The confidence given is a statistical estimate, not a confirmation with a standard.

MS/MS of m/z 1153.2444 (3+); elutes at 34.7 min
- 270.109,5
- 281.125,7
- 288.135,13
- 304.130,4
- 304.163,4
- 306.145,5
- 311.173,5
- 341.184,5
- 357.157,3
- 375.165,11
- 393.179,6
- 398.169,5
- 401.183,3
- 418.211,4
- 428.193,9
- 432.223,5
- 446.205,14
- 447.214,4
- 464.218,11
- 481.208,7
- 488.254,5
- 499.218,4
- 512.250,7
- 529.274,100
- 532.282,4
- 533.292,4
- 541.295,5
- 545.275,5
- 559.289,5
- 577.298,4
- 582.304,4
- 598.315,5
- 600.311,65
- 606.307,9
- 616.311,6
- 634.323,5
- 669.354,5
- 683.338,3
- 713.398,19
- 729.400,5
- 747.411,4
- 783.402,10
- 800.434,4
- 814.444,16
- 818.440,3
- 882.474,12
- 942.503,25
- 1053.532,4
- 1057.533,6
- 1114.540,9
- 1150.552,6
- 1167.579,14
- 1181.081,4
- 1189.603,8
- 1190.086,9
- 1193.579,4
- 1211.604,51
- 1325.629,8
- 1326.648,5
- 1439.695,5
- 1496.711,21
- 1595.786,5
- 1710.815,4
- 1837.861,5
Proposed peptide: ASFSAIGLAFDPKDSLGANVGNNPGDQTIAPGAER (prob. 99%)
Molecular formula: C149H233N43O52 | Calculated mass: 3456.6910 Da | Intensity explained: 75% | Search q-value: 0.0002 | From protein: Plastocyanin-like domain-containing protein (NITMOv2_3660, A0A0K2GHG0) | Species: Nitrospira moscoviensis
Assigned peaks: 529.274 y5; 600.311 y6; 1211.604 y12; 942.503 y9; 1496.711 y15; 713.398 y7; 814.444 y8; 446.205 b5-H2O; 288.135 b3-H2O; 375.165 b4-H2O; 464.218 b5; 606.307 y12++; 1114.540 y11; 1189.603 y24++; 512.250 y5-NH3; 1057.533 y10; 616.311 b7-H2O; 393.179 b4; 634.323 b7; 270.109 internal PGD; 432.223 y4; 488.254 internal FDPK; 306.145 b3; 559.289 b6-H2O; 341.184 internal DPK; 1595.786 y16; 1439.695 y14; 398.169 internal PGDQ; 729.400 b8-H2O; 747.411 b8; 582.304 y6-H2O; 304.163 y2; 577.298 b6; 1181.081 y24-NH3++; 499.218 internal PGDQT; 800.434 b9-H2O; 818.440 b9

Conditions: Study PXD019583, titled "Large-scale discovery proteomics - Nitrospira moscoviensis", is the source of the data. This sample is of Nitrospira moscoviensis origin. Recorded for this sample: strain: M-1; genome: NZ_CP011801.1; material: cells; medium: NOB mineral salts medium with nitrite; setting: membrane bioreactor, steady state; extract: membrane protein fraction (DDM solubilised). Proteins were proteolysed with trypsin. MS instrument: Q Exactive.